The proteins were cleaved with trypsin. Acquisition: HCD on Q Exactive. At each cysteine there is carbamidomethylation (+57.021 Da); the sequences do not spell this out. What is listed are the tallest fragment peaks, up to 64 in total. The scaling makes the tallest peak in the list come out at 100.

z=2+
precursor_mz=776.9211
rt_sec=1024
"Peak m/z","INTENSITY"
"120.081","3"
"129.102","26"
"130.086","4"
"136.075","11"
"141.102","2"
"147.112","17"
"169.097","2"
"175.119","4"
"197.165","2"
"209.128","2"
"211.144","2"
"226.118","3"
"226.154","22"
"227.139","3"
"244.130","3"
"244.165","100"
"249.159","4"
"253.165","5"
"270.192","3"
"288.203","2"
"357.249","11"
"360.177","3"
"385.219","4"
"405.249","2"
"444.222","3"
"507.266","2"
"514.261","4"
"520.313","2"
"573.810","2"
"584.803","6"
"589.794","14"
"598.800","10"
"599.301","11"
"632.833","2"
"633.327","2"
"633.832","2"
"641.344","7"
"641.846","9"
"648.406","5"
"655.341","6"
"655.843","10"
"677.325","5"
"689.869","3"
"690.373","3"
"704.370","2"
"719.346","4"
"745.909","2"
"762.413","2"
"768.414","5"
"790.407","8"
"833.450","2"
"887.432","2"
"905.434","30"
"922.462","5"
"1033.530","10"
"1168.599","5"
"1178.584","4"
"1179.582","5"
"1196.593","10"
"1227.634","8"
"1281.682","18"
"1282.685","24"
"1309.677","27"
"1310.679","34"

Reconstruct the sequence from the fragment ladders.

The precursor is at m/z 776.9211, its charge is 2+, and its neutral mass is 1551.828 Da.

From the C-terminus, the y series, with water plus one proton (19.018) as its origin:
y1 147.112: +128.094 = K
y2 244.165: +97.053 = P
y3 357.249: +113.084 = L/I
y4 520.313: +163.064 = Y
y5 648.406: +128.093 = K
Taking the last y ion from MH+ leaves 904.43 = a gap of unknown composition

Reading the b ions from the N-terminus, with a proton (1.007) as the start:
b2 270.192: +269.185 = a gap that fits L/I + R (order open)
b3 385.219: +115.027 = D
b4 514.261: +129.042 = E
b5 677.325: +163.064 = Y
b6 790.407: +113.082 = L/I
b7 905.434: +115.027 = D
b8 1033.530: +128.096 = K
b9 1196.593: +163.063 = Y
b10 1309.677: +113.084 = L/I
MH+ - H2O - last b ion: 225.15 = a gap that fits K + P (order open)

These steps get as far as [gap 269.185]DEYLDKYLPK, leaving the gaps open. Each L may be isoleucine.

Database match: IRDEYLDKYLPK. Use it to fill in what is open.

Gap 269.185 -> IR (269.185)
The whole peptide comes to 1551.830 Da, against 1551.828 measured.

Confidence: 0.99
Peak annotations: 129.102 -> y1-H2O, 130.086 -> y1-NH3, 136.075 -> imm(Y), 147.112 -> y1, 211.144 -> internal LP, 226.154 -> y2-H2O, 227.139 -> y2-NH3, 244.130 -> internal DK, 244.165 -> y2, 253.165 -> b2-NH3, 270.192 -> b2, 357.249 -> y3, 385.219 -> b3, 405.249 -> internal KYL, 514.261 -> b4, 520.313 -> y4, 589.794 -> b9-H2O^2, 598.800 -> b9^2, 599.301 -> b9^2+i, 633.327 -> y10-H2O^2, 633.832 -> y10-H2O^2+i, 648.406 -> y5, 655.341 -> b10^2, 655.843 -> b10^2+i, 677.325 -> b5, 762.413 -> a6, 768.414 -> precursor-NH3^2, 790.407 -> b6, 887.432 -> b7-H2O, 905.434 -> b7, 1033.530 -> b8, 1168.599 -> a9, 1178.584 -> b9-H2O, 1179.582 -> b9-H2O+i, 1196.593 -> b9, 1281.682 -> a10, 1282.685 -> a10+i, 1309.677 -> b10, 1310.679 -> b10+i